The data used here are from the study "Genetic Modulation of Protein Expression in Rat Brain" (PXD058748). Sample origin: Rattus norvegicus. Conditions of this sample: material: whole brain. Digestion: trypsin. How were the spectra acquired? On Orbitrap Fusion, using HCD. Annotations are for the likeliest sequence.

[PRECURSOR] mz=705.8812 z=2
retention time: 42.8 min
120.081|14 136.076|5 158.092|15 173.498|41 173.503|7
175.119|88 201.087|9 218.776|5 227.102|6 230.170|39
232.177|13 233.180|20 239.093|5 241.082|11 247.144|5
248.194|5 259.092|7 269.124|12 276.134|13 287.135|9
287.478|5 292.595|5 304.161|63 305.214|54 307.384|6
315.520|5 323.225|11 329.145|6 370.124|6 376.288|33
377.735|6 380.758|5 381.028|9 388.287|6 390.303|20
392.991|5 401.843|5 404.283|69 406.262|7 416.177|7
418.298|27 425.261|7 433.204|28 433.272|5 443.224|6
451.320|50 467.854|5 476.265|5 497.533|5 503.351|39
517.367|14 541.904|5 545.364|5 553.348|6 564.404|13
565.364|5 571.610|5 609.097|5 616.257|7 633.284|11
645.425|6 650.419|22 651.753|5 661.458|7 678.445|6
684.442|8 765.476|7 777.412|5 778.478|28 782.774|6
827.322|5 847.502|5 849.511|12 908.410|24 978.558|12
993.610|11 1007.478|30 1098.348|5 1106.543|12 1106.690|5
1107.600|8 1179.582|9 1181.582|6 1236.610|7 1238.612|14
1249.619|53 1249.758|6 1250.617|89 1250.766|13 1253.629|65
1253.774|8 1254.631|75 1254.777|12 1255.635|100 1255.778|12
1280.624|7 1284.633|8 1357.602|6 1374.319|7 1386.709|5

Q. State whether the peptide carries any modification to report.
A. Yes (a TMTpro tag on the N-terminus).

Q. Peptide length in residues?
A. The peptide has 9 residues.

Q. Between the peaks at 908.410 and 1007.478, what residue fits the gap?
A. Difference 99.068, in line with valine (V) (residue mass 99.068).

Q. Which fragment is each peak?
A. 175.119 (y1) | 404.283 (b1) | 304.161 (y2) | 305.214 (whole tag) | 503.351 (b2) | 376.288 (a1) | 1007.478 (y8) | 433.204 (y3) | 778.478 (b4) | 908.410 (y7) | 650.419 (b3) | 158.092 (y1-NH3) | 120.081 (Imm-F) | 849.511 (b5) | 978.558 (b6) | 633.284 (y5) | 287.135 (y2-NH3) | 1107.600 (b7) | 416.177 (y3-NH3) | 616.257 (y5-NH3) | 329.145 (internal QAE)

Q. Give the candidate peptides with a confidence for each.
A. [TMTpro]-VVFQAEEER (99%)

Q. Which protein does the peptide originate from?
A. Unconventional myosin-Va (Myo5a, Q9QYF3), residues 249 to 257.

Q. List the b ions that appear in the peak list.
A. b1, b2, b3, b4, b5, b6 and b7.

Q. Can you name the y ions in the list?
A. y1, y2, y3, y5, y7 and y8.